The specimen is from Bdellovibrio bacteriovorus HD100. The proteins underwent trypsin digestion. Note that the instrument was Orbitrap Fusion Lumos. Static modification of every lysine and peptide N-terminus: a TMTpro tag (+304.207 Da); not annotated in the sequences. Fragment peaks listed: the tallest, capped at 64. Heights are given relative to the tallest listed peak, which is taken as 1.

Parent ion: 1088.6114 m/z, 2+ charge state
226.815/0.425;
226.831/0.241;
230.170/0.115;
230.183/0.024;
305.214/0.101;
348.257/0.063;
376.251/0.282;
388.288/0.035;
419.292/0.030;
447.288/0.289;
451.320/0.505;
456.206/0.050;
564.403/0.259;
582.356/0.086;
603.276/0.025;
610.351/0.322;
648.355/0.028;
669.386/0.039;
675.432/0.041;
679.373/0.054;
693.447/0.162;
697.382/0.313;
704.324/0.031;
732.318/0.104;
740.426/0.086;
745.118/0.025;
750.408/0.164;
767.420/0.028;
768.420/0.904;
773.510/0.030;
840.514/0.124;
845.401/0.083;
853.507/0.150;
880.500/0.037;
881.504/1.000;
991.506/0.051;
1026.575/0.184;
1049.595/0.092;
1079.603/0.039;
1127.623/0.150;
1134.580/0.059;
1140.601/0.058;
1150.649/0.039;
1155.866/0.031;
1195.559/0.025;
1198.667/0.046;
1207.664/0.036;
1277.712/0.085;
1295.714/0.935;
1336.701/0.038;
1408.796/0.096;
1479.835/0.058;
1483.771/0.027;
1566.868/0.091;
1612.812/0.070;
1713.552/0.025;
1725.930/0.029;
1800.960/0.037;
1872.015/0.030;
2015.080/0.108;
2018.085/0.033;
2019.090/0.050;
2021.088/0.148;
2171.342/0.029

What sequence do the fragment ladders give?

Precursor record: m/z 1088.6114 | charge 2+ | neutral mass 2175.208 Da.

For the y series, read from the C-terminus and start from water plus a proton (19.018):
y1 451.320: +432.302 = K(+304.21)
y2 564.403: +113.083 = L/I
y3 693.447: +129.044 = E
y4 840.514: +147.067 = F
y 1026.575: +186.061 = a gap that could be W, or A + D, or E + G
y 1127.623: +101.048 = T
y 1198.667: +71.044 = A
y 1295.714: +97.047 = P
y 1408.796: +113.082 = L/I
y 1479.835: +71.039 = A
y 1566.868: +87.033 = S
y 1800.960: +234.092 = a gap that could be A + Y, or F + S, or H + P
Step from the final y ion to the whole peptide (MH+): 375.26 = A with the terminal +304.21

b ladder, read from the N-terminal end, beginning with a proton (1.007):
b1 376.251: +375.244 = A with the terminal +304.21
b2 447.288: +71.037 = A
b3 610.351: +163.063 = Y
b4 697.382: +87.031 = S
b5 768.420: +71.038 = A
b6 881.504: +113.084 = L/I
b8 1049.595: +168.091 = a gap that could be A + P
b9 1150.649: +101.054 = T
b10 1207.664: +57.015 = G
b11 1336.701: +129.037 = E
b12 1483.771: +147.070 = F
b13 1612.812: +129.041 = E
Step from the final b ion to the whole peptide (MH+ - H2O): 545.39 = a gap that could be K(+304.21) + L/I

The peptide assignment is AAYSALPATGEFEIK, for which the calculated mass is 2175.207 Da. The ladders do not distinguish L from I.

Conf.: 0.99
Explained peaks:
305.214	whole tag
348.257	a1
376.251	b1
419.292	a2
447.288	b2
451.320	y1
456.206	internal PATGE
564.403	y2
582.356	a3
603.276	internal PATGEF
610.351	b3
648.355	y9++
669.386	a4
675.432	y3-H2O
679.373	b4-H2O
693.447	y3
697.382	b4
740.426	y11++
750.408	b5-H2O
768.420	b5
840.514	y4
853.507	a6
881.504	b6
1026.575	y6
1049.595	b8
1079.603	p-H2O++
1127.623	y7
1150.649	b9
1198.667	y8
1207.664	b10
1277.712	y9-H2O
1295.714	y9
1336.701	b11
1408.796	y10
1479.835	y11
1483.771	b12
1566.868	y12
1612.812	b13
1800.960	y14